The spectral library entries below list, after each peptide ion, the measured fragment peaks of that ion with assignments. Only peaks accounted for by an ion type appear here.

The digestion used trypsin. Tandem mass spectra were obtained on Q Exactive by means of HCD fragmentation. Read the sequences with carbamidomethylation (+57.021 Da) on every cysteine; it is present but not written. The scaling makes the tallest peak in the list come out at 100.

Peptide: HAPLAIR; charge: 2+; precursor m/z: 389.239
569.376 / 100.0 "y5"
175.119 / 86.5 "y1"
209.103 / 74.2 "b2"
110.071 / 69.1 "imm H"
181.108 / 67.1 "a2"
640.413 / 25.2 "y6"
282.181 / 17.9 "int APL"
112.087 / 15.1 "imm R-NH3"
158.092 / 13.5 "y1-NH3"
211.143 / 10.3 "int PL"
552.348 / 7.0 "y5-NH3"
183.149 / 5.2 "int PL-CO"
472.324 / 5.0 "y4"
359.240 / 4.4 "y3"
185.129 / 4.0 "int LA"
157.133 / 4.0 "int LA-CO"
342.213 / 3.9 "y3-NH3"
271.175 / 3.8 "y2-NH3"
157.108 / 3.2 "y1-H2O"
Match confidence: 95%

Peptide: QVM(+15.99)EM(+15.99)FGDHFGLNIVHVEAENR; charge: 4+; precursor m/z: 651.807
110.071 / 100.0 "imm H"
854.412 / 66.5 "y7"
717.351 / 64.4 "y6"
618.282 / 44.2 "y5"
120.081 / 34.4 "imm F"
200.139 / 33.3 "a2"
427.708 / 29.3 "y7 2+"
175.118 / 29.0 "y1"
289.160 / 27.3 "y2"
228.134 / 20.6 "b2"
489.239 / 19.5 "y4"
760.817 / 19.2 "b13-H2O 2+"
675.856 / 18.8 "y12 2+"
358.140 / 16.3 "b3-NH3"
375.169 / 14.8 "b3"
953.485 / 14.5 "y8"
749.387 / 14.0 "y13 2+"
Match confidence: 99%

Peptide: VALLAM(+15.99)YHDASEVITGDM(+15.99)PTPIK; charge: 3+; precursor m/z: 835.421
975.481 / 100.0 "y9"
171.112 / 81.8 "b2"
911.481 / 78.1 "y9-CH4SO"
284.197 / 72.1 "b3"
357.249 / 67.7 "y3"
874.432 / 64.7 "y8"
1317.601 / 58.8 "b12"
1088.565 / 44.4 "y10"
143.117 / 43.5 "a2"
810.435 / 41.9 "y8-CH4SO"
1024.563 / 39.2 "y10-CH4SO"
555.346 / 34.2 "y5"
638.389 / 33.5 "y6-CH4SO"
147.112 / 32.8 "y1"
136.075 / 28.5 "imm Y"
702.382 / 28.1 "y6"
1416.669 / 28.0 "b13"
110.071 / 24.1 "imm H"
129.103 / 23.3 "y1-H2O"
199.180 / 21.2 "int LL-CO"
183.149 / 21.0 "int PI-CO"
650.299 / 19.2 "b12-H2O 2+"
187.144 / 17.5 "int IT-CO"
488.239 / 17.0 "y9 2+"
227.175 / 16.8 "int LL"
659.311 / 16.3 "b12 2+"
1299.589 / 15.7 "b12-H2O"
215.138 / 15.2 "int IT"
1101.545 / 14.6 "b10"
260.196 / 14.3 "y2"
421.138 / 13.5 "int TGDM(+15.99)"
211.144 / 12.9 "int PI"
130.086 / 12.7 "y1-NH3"
274.103 / 12.6 "int DAS"
1102.523 / 12.5 "y20-NH3 2+"
817.408 / 12.5 "y7"
397.281 / 11.9 "b4"
159.077 / 11.8 "int AS"
Match confidence: 99%

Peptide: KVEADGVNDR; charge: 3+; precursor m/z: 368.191
158.092 / 100.0 "y1-NH3"
404.187 / 41.4 "y3"
175.119 / 28.2 "y1"
112.087 / 14.3 "imm R-NH3"
387.160 / 9.0 "y3-NH3"
525.268 / 6.4 "b5-H2O"
290.144 / 5.3 "y2"
560.273 / 5.0 "y5"
503.253 / 4.9 "y4"
428.245 / 3.9 "b4"
273.118 / 3.5 "y2-NH3"
600.296 / 3.3 "b6"
339.201 / 2.4 "b3-H2O"
357.211 / 2.1 "b3"
350.189 / 2.0 "b7 2+"
543.266 / 1.9 "b5"
Match confidence: 90%